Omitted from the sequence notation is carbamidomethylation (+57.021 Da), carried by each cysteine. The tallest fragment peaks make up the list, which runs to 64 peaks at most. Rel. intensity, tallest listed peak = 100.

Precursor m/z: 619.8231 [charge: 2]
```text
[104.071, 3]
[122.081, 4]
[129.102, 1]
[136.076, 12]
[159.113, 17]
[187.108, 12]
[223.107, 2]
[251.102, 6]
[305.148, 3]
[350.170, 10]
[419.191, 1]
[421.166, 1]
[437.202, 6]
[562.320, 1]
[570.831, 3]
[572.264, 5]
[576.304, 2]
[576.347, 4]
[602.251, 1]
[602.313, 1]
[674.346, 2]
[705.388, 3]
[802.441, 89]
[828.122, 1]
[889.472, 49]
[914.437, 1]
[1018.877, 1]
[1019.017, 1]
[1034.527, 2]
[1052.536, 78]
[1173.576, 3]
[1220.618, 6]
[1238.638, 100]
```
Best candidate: SVYSPESSVRK
Confidence: very strong
Not ruled out: none in contention
Elemental formula: C53H87N15O19; Mass error: +1.1 ppm; Explained intensity: 91%; Backbone bonds with an ion: 6 of 10; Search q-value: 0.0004; From protein: Inositol hexakisphosphate and diphosphoinositol-pentakisphosphate kinase 1 (PPIP5K1, Q6PFW1); Position in protein: 231-241; Protein's organism: Homo sapiens; Order not shown by the fragments: S7-K11
Peaks accounted for:
ion	m/z
y5	576.347
y6	705.388
y7	802.441
y8	889.472
y9	1052.536
y10^2+	576.304
b2	187.108
b3	350.170
b4	437.202
y1-H2O	129.102
y9-H2O	1034.527
b4-H2O	419.191
a2	159.113
prec	1238.638
YS-CO internal	223.107
YS internal	251.102
imm(Y)	136.076

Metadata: Sample species: Homo sapiens. Sample conditions: strain: Jurkat; material: cells; health: T-cell acute lymphoblastic leukemia; treatment: lysis with sodium deoxycholate; dose: 0.25% (w/v); extract: HLA class I immunoprecipitation (W6/32); fraction: pooled odd fractions. Note that the peptides were measured with no protease digestion. What were the spectra measured on? Orbitrap Fusion Lumos.